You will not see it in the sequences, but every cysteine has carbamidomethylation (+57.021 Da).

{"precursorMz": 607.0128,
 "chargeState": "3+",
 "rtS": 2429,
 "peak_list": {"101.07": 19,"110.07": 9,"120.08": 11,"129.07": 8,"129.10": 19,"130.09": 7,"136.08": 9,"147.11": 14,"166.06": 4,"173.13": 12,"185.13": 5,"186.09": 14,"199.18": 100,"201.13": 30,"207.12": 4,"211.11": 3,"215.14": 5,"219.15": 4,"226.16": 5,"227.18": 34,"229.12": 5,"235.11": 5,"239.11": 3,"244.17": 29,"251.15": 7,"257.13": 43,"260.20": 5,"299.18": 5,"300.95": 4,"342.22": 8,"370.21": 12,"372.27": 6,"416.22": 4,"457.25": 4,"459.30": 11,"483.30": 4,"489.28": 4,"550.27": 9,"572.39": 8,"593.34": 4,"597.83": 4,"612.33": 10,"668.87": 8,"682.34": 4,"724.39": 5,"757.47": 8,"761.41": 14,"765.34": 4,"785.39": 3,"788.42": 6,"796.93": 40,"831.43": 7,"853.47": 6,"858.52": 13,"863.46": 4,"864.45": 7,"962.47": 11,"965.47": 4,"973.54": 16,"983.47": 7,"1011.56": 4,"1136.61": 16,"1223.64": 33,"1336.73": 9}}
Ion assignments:
m/z 147.11: y1 +K
m/z 244.17: y2 +P
m/z 372.27: y3 +K
m/z 459.30: y4 +S
m/z 572.39: y5 +I
m/z 757.47: y7 +GQ
m/z 858.52: y8 +T
m/z 973.54: y9 +D
m/z 1136.61: y10 +Y
m/z 1223.64: y11 +S
m/z 612.33: y11(2+)
m/z 1336.73: y12 +I
m/z 668.87: y12(2+)
m/z 761.41: y14(2+) +GQ
m/z 796.93: y15(2+) +A
m/z 853.47: y16(2+) +I
m/z 227.18: b2 +II
m/z 483.30: b5 +AGQ
m/z 129.10: y1-18
m/z 130.09: y1-17
m/z 226.16: y2-18
m/z 724.39: y13-17(2+)
m/z 199.18: a2
m/z 129.07: internal AG
m/z 173.13: internal IS-28
m/z 185.13: internal IA
m/z 186.09: internal GQ
m/z 201.13: internal IS
m/z 257.13: internal AGQ
m/z 299.18: internal GQI
m/z 370.21: internal IAGQ
m/z 101.07: imm(Q)
m/z 136.08: imm(Y)
Possible peptides:
1. IIAGQISYDTGQISKPK | 99%
Mods: none
Calculated mass: 1817.9887 Da
Error: +15.3 ppm
Share of listed intensity explained: 78%
Cleavages seen: 14 of 16
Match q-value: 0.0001
Precursor neutral mass: 1818.017 Da
Order not fixed by the main ion series: G4-Q5, G11-Q12

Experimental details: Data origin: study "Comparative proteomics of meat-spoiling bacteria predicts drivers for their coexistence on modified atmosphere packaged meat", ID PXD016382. Sample conditions: material: bacterial cells; medium: meat simulation medium; time: exponential growth phase. Proteolysis: trypsin. For these measurements the instrument was Q Exactive HF-X and fragmentation was done by HCD.